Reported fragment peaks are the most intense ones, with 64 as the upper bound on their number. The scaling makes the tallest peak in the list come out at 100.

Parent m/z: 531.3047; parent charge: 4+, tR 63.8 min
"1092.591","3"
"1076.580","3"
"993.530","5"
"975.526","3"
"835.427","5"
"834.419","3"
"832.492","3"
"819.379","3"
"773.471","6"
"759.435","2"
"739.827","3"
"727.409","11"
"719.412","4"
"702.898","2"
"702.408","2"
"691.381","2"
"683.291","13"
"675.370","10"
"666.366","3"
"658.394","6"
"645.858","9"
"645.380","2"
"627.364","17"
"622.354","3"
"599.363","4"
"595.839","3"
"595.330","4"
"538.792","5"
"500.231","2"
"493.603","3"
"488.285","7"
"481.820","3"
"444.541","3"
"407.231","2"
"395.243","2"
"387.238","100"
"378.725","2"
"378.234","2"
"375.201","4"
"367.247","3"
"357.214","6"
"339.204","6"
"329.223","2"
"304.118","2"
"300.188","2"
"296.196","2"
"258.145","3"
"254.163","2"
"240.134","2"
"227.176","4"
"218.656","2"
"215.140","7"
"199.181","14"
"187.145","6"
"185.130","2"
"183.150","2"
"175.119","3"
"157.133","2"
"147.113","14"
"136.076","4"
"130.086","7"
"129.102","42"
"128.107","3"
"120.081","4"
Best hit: (ac)-SKVSFKITLTSDPRLPYK, firm
PTMs: acetylation on the N-terminus
Elemental formula: C98H160N24O28
Protein's organism: Homo sapiens
Measured neutral mass: 2121.190 Da
Ions assigned:
120.081	imm F
129.102	y1-H2O
130.086	y1-NH3
136.076	imm Y
147.113	y1
187.145	internal IT-CO
215.140	internal IT
240.134	b2-H2O
254.163	internal PR
258.145	b2
329.223	a3
339.204	b3-H2O
357.214	b3
367.247	internal PRL
378.725	y6-NH3^2+
387.238	y6^2+
407.231	y3
538.792	y9^2+
595.330	y10^2+
622.354	y16^3+
627.364	internal PRLPY
645.858	y11^2+
666.366	b12-H2O^2+
675.370	b12^2+
702.408	y12^2+
719.412	b6
773.471	y6
832.492	b7
975.526	y8
1076.580	y9

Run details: The origin of the sample is Homo sapiens. Cleavage enzyme: trypsin. The spectra were recorded with HCD fragmentation.